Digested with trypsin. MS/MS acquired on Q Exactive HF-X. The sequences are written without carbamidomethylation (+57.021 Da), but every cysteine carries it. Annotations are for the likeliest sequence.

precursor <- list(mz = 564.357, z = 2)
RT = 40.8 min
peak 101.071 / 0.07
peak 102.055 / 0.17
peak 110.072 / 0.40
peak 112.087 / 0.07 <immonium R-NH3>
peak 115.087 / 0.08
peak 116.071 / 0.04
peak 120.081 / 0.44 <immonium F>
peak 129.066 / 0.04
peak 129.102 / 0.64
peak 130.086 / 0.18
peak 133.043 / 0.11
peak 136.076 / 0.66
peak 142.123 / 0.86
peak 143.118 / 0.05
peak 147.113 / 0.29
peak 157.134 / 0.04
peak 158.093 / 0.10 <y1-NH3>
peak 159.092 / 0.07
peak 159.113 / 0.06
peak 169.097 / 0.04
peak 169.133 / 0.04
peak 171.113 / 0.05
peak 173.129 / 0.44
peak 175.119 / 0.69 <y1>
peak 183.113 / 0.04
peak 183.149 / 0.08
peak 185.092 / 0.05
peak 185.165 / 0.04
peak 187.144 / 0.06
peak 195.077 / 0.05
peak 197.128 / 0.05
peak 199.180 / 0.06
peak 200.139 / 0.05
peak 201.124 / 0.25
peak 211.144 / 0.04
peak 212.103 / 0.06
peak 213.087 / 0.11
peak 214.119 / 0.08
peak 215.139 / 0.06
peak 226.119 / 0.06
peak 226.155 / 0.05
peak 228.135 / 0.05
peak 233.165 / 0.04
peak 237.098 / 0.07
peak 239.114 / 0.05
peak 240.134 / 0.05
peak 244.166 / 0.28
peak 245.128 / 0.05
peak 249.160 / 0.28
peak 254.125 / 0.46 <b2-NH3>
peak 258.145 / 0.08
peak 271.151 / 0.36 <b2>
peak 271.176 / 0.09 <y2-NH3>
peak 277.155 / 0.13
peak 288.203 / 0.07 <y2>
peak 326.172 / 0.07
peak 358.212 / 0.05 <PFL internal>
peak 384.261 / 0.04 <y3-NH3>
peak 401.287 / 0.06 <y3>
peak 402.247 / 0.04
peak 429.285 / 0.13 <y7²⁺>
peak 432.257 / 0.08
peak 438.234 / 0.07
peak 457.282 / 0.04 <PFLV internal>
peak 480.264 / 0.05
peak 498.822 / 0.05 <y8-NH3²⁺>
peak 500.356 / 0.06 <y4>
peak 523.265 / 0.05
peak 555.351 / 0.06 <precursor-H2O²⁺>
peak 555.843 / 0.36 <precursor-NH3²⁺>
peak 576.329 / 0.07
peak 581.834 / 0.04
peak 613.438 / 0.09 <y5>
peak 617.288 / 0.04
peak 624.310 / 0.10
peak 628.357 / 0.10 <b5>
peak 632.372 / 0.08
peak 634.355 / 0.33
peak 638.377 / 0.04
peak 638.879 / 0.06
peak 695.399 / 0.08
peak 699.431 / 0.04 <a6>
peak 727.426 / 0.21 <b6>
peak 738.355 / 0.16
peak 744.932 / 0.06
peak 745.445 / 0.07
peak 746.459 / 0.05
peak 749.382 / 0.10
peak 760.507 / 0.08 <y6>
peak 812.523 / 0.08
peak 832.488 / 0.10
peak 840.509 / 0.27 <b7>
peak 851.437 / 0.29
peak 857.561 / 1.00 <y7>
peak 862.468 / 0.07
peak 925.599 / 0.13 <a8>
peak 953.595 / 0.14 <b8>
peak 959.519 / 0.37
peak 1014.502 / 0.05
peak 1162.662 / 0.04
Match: NRPFLVLIR (prob. 99%)
Calculated mass: 1126.6975 Da; Share of listed intensity explained: 36%; Cleavages seen: 7 of 8; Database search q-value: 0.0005; Observed mass: 1126.699 Da; Residues whose order the peaks leave open: N1-R2